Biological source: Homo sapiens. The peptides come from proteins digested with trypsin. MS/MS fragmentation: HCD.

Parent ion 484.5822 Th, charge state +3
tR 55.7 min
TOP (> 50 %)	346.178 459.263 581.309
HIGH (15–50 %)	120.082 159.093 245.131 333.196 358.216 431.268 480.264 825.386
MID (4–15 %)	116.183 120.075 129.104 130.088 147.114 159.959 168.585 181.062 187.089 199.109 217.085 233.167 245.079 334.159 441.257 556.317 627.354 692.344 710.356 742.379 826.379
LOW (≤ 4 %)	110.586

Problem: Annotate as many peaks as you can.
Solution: {"147.11": "y1", "333.20": "y2", "480.26": "y3", "581.31": "y4", "710.36": "y5", "825.39": "y6", "199.11": "b2", "346.18": "b3", "459.26": "b4", "556.32": "b5", "627.35": "b6", "742.38": "b7", "129.10": "y1-H2O", "130.09": "y1-NH3", "692.34": "y5-H2O", "441.26": "b4-H2O", "431.27": "a4", "217.09": "int DE-CO", "245.08": "int DE", "245.13": "int PF", "334.16": "int FW", "358.22": "int PFL", "120.08": "immonium F", "159.09": "immonium W"}

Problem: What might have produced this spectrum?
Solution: TPFLPADETFWK
Probability: 0.99